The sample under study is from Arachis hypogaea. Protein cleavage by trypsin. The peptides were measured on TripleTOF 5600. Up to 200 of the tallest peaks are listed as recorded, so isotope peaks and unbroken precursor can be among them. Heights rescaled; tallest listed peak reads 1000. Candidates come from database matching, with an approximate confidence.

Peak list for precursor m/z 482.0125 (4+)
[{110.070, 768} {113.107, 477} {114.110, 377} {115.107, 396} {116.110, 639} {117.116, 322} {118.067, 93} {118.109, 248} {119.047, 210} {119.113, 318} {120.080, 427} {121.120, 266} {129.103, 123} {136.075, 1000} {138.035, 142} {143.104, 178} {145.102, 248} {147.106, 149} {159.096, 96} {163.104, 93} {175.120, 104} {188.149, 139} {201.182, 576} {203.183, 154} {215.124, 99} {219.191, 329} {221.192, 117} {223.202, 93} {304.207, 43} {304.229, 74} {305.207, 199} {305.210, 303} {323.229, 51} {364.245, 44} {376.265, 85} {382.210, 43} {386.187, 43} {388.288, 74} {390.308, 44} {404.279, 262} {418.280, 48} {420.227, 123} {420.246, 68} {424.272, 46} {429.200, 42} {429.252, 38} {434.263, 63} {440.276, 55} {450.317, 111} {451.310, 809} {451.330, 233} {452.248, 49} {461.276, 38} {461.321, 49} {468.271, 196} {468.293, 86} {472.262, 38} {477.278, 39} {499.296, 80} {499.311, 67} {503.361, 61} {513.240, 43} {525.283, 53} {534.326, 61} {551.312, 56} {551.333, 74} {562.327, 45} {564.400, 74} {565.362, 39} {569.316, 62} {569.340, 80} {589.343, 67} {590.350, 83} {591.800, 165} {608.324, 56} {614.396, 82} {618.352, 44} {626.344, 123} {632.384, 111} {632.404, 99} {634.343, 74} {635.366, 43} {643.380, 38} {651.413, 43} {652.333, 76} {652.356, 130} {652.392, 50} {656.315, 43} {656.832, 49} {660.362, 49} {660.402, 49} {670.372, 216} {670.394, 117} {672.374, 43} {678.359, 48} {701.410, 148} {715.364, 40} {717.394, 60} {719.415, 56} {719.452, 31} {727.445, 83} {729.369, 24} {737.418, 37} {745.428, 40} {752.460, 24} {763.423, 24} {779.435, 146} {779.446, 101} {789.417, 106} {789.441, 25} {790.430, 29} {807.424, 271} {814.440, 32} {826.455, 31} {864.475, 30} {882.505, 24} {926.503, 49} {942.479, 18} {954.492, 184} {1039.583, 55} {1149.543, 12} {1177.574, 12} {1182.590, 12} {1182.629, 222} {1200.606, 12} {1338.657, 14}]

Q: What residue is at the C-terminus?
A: Residue: lysine (K).

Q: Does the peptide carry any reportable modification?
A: Yes, an iTRAQ 8-plex tag on the N-terminus and an iTRAQ 8-plex tag on K10.

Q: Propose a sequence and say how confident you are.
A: [+304.2054]-YTTHFLDEYK[+304.2054], 0.99

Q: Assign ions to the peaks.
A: y1 451.31, y9^2 729.37, b1 468.27, b2 569.32, b3 670.37, b4 807.42, b5 954.49, b7 1182.63, b7^2 591.80, b8^2 656.32, b2-18 551.31, b3-18 652.36, b4-18 789.42, b6-18^2 525.28, a1 440.28, int. HFLD 513.24, immonium H 110.07, immonium Y 136.08, intact tag 305.21, reporter 113.11, reporter 114.11, reporter 115.11, reporter 116.11, reporter 117.12, reporter 118.11, reporter 119.11, reporter 121.12